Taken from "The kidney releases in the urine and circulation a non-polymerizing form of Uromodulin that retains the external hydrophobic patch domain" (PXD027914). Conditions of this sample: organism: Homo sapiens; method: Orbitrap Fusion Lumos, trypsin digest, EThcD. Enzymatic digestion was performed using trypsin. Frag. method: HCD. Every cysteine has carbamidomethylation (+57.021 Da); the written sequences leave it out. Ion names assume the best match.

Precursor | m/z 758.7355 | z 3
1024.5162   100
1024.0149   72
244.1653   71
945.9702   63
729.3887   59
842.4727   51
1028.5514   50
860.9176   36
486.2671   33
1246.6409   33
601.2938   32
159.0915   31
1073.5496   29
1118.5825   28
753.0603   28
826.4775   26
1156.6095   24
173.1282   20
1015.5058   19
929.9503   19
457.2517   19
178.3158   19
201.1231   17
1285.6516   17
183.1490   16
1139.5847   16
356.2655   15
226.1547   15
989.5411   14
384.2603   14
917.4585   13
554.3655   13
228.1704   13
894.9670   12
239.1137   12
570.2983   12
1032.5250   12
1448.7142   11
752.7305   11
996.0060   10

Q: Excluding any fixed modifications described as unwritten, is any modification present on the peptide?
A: No reportable modification.

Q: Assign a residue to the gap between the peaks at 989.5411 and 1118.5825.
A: The distance between the peaks is 129.0414, which fits the residue mass of glutamate (E), 129.0426.

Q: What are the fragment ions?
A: 244.1653 (y2+), 486.2671 (y4+), 601.2938 (y5+), 729.3887 (y6+), 842.4727 (y7+), 1028.5514 (y8+), 1156.6095 (y9+), 1285.6516 (y10+), 1448.7142 (y11+), 860.9176 (y14++), 917.4585 (y15++), 945.9702 (y16++), 1024.0149 (y18++), 1073.5496 (y19++), 228.1704 (b2+), 384.2603 (b4+), 554.3655 (b6+), 826.4775 (b9+), 989.5411 (b10+), 1118.5825 (b11+), 1246.6409 (b12+), 894.9670 (b16++), 226.1547 (y2-H2O+), 1139.5847 (y9-NH3+), 570.2983 (y9-NH3++), 1015.5058 (y18-NH3++), 356.2655 (a4+), 752.7305 (precursor-H2O+++), 753.0603 (precursor-NH3+++), 159.0915 (Imm-W), 1024.5162 (y18++ M+1)

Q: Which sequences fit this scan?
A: KVGVGLGTNYEQWLKDNQPK
Chance of being right: 99%

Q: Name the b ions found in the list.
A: b2, b4, b6, b9, b10, b11, b12 and b16.

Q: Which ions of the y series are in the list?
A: y2, y4, y5, y6, y7, y8, y9, y10, y11, y14, y15, y16, y18 and y19.

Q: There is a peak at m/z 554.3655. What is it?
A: The identity of the m/z 554.3655 peak is b6+: the first 6 residues (KVGVGL), charge 1+.